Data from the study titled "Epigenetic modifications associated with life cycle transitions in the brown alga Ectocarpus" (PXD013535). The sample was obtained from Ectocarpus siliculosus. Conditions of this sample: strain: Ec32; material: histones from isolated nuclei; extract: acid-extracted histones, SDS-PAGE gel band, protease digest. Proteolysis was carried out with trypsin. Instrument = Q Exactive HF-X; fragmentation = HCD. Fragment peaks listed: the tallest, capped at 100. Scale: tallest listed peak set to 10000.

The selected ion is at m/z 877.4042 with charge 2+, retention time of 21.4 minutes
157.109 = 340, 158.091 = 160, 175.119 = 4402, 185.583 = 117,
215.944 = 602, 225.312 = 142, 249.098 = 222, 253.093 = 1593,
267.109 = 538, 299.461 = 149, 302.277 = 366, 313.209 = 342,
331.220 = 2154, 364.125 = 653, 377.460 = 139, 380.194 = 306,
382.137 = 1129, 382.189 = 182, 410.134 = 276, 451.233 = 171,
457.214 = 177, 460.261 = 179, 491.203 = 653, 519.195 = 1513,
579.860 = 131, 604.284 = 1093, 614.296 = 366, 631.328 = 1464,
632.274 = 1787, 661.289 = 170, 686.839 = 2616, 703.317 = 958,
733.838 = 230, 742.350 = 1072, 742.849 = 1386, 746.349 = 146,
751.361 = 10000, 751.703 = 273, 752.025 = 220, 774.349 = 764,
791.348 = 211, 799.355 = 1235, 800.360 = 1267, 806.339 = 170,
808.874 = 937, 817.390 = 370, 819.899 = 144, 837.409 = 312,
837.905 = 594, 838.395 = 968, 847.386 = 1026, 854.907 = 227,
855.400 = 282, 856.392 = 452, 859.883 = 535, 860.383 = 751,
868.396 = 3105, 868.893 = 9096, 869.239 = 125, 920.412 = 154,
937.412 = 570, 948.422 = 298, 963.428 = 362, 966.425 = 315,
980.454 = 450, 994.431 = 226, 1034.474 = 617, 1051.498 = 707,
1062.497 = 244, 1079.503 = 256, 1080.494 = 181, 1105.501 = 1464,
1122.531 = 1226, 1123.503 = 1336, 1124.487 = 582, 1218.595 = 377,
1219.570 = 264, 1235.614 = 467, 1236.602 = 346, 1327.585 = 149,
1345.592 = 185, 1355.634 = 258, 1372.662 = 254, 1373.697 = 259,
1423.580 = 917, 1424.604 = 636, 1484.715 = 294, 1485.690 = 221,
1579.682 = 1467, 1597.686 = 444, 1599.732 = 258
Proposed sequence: HDEHIAAYGEGNERR [99%]
Modifications: none
Molecular formula: C72H108N26O26
Explained intensity: 79%
Cleavages seen: 13 of 14
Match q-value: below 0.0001
Observed mass: 1752.794 Da
Order not fixed by the main ion series: G11-N12
Labelled peaks: y1 at 175.119 | y2 at 331.220 | y3 at 460.261 | y5 at 631.328 | y7 at 817.390 | y8 at 980.454 | y9 at 1051.498 | y10 at 1122.531 | y11 at 1235.614 | y12 at 1372.662 | y12++ at 686.839 | y13++ at 751.361 | y14++ at 808.874 | b2 at 253.093 | b3 at 382.137 | b4 at 519.195 | b5 at 632.274 | b6 at 703.317 | b7 at 774.349 | b8 at 937.412 | b9 at 994.431 | b13 at 1423.580 | b14 at 1579.682 | y1-H2O at 157.109 | y1-NH3 at 158.091 | y2-H2O at 313.209 | y5-NH3 at 614.296 | y6-H2O at 742.350 | y7-NH3 at 800.360 | y8-NH3 at 963.428 | y9-NH3 at 1034.474 | y10-NH3 at 1105.501 | y11-NH3 at 1218.595 | y12-NH3 at 1355.634 | y13-NH3++ at 742.849 | y14-NH3 at 1599.732 | b3-H2O at 364.125 | a4 at 491.203 | a5 at 604.284 | precursor-H2O++ at 868.396 | precursor-NH3++ at 868.893 | internal-EH-H2O at 249.098 | internal-EH at 267.109 | internal-EHI at 380.194 | internal-EHIA at 451.233 | internal-GNER at 457.214